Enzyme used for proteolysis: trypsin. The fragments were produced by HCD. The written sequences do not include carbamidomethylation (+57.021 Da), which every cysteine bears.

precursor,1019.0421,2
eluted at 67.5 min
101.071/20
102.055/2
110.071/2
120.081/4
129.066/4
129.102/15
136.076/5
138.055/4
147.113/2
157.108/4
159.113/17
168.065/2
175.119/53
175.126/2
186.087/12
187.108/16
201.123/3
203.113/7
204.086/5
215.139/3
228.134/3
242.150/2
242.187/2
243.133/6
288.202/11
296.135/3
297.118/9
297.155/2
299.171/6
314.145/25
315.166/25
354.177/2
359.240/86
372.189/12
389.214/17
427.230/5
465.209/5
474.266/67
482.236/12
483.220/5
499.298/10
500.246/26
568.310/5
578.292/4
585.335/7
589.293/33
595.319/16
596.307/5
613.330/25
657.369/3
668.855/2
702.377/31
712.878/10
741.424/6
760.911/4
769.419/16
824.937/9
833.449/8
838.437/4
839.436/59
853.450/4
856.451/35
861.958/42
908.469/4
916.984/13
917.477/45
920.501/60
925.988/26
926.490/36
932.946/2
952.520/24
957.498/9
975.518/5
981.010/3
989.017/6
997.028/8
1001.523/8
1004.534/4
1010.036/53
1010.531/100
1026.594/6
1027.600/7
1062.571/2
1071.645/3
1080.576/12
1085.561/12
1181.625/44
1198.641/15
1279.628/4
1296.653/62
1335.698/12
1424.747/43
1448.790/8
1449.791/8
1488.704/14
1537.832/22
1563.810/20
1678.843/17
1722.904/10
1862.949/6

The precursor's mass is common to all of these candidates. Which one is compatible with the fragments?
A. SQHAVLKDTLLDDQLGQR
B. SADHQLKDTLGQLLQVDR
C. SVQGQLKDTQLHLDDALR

C fits best. Series b and y, matched ions: 4 for A, 6 for B and 35 for C.

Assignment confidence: very strong, 99%
Peak labels: 101.071 = imm. Q | 110.071 = imm. H | 157.108 = y1-H2O+ | 159.113 = a2+ | 175.119 = y1+ | 186.087 = QG internal | 187.108 = b2+ | 228.134 = VQ internal | 242.150 = QL internal | 242.187 = LK internal | 288.202 = y2+ | 297.155 = b3-H2O+ | 299.171 = GQL internal | 314.145 = QGQ internal | 315.166 = b3+ | 354.177 = b4-H2O+ | 359.240 = y3+ | 372.189 = b4+ | 427.230 = QGQL internal | 474.266 = y4+ | 482.236 = b5-H2O+ | 483.220 = b5-NH3+ | 500.246 = b5+ | 585.335 = a6+ | 589.293 = y5+ | 595.319 = b6-H2O+ | 596.307 = b6-NH3+ | 613.330 = b6+ | 702.377 = y6+ | 712.878 = y12++ | 741.424 = b7+ | 760.911 = y13-NH3++ | 769.419 = y13++ | 824.937 = y14-NH3++ | 833.449 = y14++ | 838.437 = b8-H2O+ | 839.436 = y7+ | 853.450 = y15-NH3++ | 856.451 = b8+ | 861.958 = y15++ | 916.984 = y16-H2O++ | 917.477 = y16-NH3++ | 925.988 = y16++ | 926.490 = y16++ iso1 | 952.520 = y8+ | 957.498 = b9+ | 975.518 = y17++ | 1010.036 = p-H2O++ | 1010.531 = p-NH3++ | 1062.571 = y9-H2O+ | 1080.576 = y9+ | 1085.561 = b10+ | 1181.625 = y10+ | 1198.641 = b11+ | 1279.628 = y11-NH3+ | 1296.653 = y11+ | 1335.698 = b12+ | 1424.747 = y12+ | 1448.790 = b13+ | 1449.791 = b13+ iso1 | 1537.832 = y13+ | 1563.810 = b14+ | 1678.843 = b15+ | 1722.904 = y15+ | 1862.949 = b17+